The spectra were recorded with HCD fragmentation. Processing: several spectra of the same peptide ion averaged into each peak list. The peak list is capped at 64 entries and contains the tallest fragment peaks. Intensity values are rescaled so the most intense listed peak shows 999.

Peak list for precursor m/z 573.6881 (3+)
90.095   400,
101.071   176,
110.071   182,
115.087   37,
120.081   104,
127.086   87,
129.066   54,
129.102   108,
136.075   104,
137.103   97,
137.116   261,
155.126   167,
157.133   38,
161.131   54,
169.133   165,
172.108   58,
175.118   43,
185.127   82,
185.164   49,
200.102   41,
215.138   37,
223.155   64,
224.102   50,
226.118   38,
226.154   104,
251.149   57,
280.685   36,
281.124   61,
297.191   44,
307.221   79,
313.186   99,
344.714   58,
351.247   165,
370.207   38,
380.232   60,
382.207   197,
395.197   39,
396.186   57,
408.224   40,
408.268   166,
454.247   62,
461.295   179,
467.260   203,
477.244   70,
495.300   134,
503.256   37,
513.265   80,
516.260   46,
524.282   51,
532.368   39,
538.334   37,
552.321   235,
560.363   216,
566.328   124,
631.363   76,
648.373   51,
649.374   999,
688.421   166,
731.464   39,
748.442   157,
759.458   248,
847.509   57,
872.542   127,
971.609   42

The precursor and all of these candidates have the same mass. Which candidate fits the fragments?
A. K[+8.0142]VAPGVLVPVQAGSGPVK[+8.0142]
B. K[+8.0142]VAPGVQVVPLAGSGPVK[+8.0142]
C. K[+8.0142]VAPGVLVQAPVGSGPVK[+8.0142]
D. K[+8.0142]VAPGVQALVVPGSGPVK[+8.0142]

Option: D; peptide: K[+8.0142]VAPGVQALVVPGSGPVK[+8.0142]. Matched b and y ions by option: 9 for A, 11 for B, 11 for C and 18 for D.

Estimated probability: 99%
Identified fragments: 649.374 -> y7 | 137.116 -> y1-H2O | 759.458 -> b8 | 552.321 -> y6 | 560.363 -> b6 | 382.207 -> PGVQ internal | 461.295 -> b5 | 101.071 -> imm(Q) | 155.126 -> y1 | 408.268 -> y4 | 688.421 -> b7 | 351.247 -> y3 | 748.442 -> y8 | 495.300 -> y5 | 872.542 -> b9 | 566.328 -> PGVQAL internal | 313.186 -> QAL internal | 185.127 -> AL internal | 307.221 -> b3 | 631.363 -> y7-H2O | 380.232 -> b8++ | 172.108 -> QA-CO internal | 344.714 -> b7++ | 847.509 -> y9 | 396.186 -> PGSGP internal | 971.609 -> b10 | 200.102 -> QA internal | 731.464 -> a8 | 532.368 -> a6 | 157.133 -> AL-CO internal | 226.118 -> APG internal | 280.685 -> b6++